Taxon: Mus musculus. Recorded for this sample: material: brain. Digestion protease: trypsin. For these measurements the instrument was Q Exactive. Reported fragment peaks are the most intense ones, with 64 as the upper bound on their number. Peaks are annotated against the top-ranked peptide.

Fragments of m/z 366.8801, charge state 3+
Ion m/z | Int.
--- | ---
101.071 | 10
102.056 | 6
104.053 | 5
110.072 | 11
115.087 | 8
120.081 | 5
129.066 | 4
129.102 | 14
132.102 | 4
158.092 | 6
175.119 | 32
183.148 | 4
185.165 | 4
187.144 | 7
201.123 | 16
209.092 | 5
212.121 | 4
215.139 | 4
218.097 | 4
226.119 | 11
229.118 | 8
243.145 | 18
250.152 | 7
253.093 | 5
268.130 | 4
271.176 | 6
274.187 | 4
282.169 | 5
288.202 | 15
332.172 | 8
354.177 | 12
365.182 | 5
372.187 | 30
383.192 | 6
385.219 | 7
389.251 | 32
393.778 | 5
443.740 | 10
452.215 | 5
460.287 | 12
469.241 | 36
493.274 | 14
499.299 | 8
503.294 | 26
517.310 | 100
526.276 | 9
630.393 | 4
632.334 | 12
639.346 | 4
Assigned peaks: y1 +R (175.119); y2 +I (288.202); y3 +T (389.251); y4 +A (460.287); y5 +G (517.310); y6 +L (630.393); b2 +NK (243.145); b3 +E (372.187); b4 +P (469.241); b6 +LG (639.346); y1-NH3 (158.092); y2-NH3 (271.176); y5-H2O (499.299); y5-H2O++ (250.152); b2-NH3 (226.119); b3-H2O (354.177); b4-NH3 (452.215); int(GA-CO) (101.071); int(GA) (129.066); int(TI-CO) (187.144); int(TI) (215.139); immonium E (102.056)
Peptide: NKEPLGATIR
P(correct): 99%
Monoisotopic mass: 1097.6193 Da; Precursor error: -0.8 ppm; Intensity explained: 64%; Bonds covered: 8 of 9; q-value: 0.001; Species: Mus musculus; Observed mass: 1097.618 Da; Order taken from the database: N1-K2